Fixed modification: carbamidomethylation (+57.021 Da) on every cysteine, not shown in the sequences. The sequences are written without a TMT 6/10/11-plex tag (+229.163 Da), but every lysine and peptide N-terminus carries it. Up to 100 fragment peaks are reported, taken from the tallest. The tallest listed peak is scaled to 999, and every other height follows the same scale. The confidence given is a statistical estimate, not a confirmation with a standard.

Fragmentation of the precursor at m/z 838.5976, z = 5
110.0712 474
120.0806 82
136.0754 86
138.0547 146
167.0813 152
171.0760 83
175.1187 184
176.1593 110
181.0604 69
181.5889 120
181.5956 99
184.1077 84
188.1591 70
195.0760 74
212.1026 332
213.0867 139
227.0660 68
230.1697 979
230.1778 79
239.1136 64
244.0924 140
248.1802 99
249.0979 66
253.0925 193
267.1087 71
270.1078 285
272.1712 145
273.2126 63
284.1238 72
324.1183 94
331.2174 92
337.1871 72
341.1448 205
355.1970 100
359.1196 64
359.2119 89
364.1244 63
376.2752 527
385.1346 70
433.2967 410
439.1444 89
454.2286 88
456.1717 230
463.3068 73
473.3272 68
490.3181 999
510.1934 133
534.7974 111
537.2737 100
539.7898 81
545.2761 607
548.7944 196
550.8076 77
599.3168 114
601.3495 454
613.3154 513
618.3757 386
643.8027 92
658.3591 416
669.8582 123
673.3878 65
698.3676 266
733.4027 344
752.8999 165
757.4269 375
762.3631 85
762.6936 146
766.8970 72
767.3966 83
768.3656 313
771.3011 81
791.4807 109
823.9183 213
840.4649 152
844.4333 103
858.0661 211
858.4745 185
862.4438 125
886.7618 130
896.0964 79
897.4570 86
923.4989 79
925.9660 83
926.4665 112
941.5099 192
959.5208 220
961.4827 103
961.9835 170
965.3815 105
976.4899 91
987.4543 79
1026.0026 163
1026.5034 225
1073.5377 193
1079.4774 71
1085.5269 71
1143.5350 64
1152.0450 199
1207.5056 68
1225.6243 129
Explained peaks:
ion	m/z
y1	376.2752
y2	433.2967
y3	490.3181
y4	618.3757
y5	733.4027
y6	862.4438
y7	976.4899
y8	1073.5377
y8^2	537.2737
b1	359.2119
b3	545.2761
b4	658.3591
b5	757.4269
b6	858.4745
b7	959.5208
b8^2	548.7944
b9	1225.6243
b9^2	613.3154
b10^2	669.8582
b11^2	698.3676
b12^2	766.8970
b13^2	823.9183
b14^2	897.4570
b15^2	925.9660
b16^2	961.4827
b17^2	1026.0026
b19^2	1152.0450
b19^3	768.3656
b22^3	858.0661
y4-NH3	601.3495
y6-H2O	844.4333
y10-H2O^2	643.8027
b6-H2O	840.4649
b7-H2O	941.5099
b8-H2O^2	539.7898
b18-H2O^2	1085.5269
b19-NH3^2	1143.5350
a1	331.2174
internal PN-CO	184.1077
internal PN	212.1026
internal DP	213.0867
internal TH	239.1136
internal NE	244.0924
internal HE-H2O	249.0979
internal HD	253.0925
internal HE	267.1087
internal PDG	270.1078
internal PNE	341.1448
internal NED	359.1196
internal DPDG	385.1346
internal PDGLA	454.2286
internal PNED	456.1717
imm H	110.0712
imm F	120.0806
tag ion	230.1697
b12^2 isotope	767.3966
b15^2 isotope	926.4665
b16^2 isotope	961.9835
b17^2 isotope	1026.5034
Best candidate: EADLVTTHELGHNFGAEHDPDGLAECAPNEDQGGK
P(correct): 0.99
Competing matches: none
Calculated mass: 4187.9496 Da
Mass error: +0.5 ppm
Explained intensity: 77%
Bond coverage: 26 of 34
Measured neutral mass: 4187.952 Da

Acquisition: Species sampled: Sus scrofa domesticus. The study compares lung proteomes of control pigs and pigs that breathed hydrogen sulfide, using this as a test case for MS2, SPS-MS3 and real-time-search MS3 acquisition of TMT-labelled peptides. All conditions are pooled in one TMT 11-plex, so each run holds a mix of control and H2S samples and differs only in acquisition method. Recorded for this sample: material: lung tissue; tmt mix: control and hydrogen sulfide inhalation lung samples; fraction: fraction 4. Proteolysis was carried out with trypsin. Fragment spectra were generated by HCD and measured on Orbitrap Fusion Lumos.